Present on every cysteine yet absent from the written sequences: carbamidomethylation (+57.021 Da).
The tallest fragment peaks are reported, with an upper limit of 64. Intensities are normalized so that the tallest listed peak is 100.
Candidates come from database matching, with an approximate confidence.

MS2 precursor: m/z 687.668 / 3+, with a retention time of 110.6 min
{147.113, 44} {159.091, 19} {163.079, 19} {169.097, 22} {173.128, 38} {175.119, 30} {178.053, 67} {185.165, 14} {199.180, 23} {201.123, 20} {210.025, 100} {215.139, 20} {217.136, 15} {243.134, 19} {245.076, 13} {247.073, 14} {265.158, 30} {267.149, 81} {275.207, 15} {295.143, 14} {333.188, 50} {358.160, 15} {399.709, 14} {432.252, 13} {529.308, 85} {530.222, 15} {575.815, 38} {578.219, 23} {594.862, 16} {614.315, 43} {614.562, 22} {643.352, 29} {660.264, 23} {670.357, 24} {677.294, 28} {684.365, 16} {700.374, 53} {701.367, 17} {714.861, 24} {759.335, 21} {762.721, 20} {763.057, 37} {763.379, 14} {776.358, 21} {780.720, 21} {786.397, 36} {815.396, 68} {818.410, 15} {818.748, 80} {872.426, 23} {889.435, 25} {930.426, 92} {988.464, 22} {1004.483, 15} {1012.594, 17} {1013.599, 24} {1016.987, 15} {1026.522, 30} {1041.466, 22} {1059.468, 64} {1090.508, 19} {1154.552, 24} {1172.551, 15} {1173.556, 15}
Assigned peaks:
  930.426 y(9)
  529.308 y(5)
  815.396 y(8)
  1059.468 y(10)
  700.374 y(7)
  333.188 y(3)
  175.119 y(1)
  265.158 y(5)++
  643.352 y(6)
  677.294 b(6)
  889.435 b(8)
  1154.552 y(11)-H2O
  578.219 b(5)
  872.426 b(8)-NH3
  660.264 b(6)-NH3
  1041.466 y(10)-H2O
  759.335 b(7)-NH3
  776.358 b(7)
  358.160 internal IED
  1173.556 y(11) 13C
  1172.551 y(11)
  432.252 y(4)
Rank 1: FDSNNVVLIEDN[+0.9840]GNPVGTR [very high]
Molecular formula: C87H137N25O33
Share of listed intensity explained: 40%
Bonds covered: 13 of 18

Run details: The study covers Homo sapiens and Mus musculus. The digesting enzyme was trypsin. Mass spectrometer: Q Exactive.